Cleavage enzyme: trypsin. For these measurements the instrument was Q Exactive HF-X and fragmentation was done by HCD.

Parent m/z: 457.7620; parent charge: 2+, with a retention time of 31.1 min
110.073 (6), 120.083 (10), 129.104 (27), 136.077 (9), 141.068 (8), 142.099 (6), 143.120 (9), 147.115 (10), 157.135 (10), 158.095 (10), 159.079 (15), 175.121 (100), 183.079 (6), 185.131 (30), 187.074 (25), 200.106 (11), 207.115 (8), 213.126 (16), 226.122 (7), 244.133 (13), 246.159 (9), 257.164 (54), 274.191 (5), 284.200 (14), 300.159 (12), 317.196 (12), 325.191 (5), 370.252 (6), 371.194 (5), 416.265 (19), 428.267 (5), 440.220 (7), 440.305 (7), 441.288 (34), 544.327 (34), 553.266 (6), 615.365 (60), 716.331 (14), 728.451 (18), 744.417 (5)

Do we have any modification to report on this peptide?
No, none to report.

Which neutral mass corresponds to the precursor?
913.509 Da; that is (m/z − 1.00728) times 2.

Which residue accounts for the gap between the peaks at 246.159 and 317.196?
The step is 71.037; alanine (A) has residue mass 71.037 and matches it.

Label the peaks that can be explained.
int. IA-CO 157.135; y1-NH3 158.095; a2 159.079; y1 175.121; int. IA 185.131; b2 187.074; int. AQ 200.106; y2 246.159; b3 300.159; y3 317.196; b4 371.194; y4 416.265; y5 544.327; y6 615.365; y7 728.451

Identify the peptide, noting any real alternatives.
GEIAQVAAR
How sure: near certain, 99%
Other contenders: -

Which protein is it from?
Glutamine--fructose-6-phosphate aminotransferase [isomerizing] (glmS, A0AB35G0H0, Leuconostoc gelidum), residues 528 to 536 (not unique: other genes encoding it, 2).

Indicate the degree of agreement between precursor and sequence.
Error in ppm: +12.4 (calculated m/z 457.7563).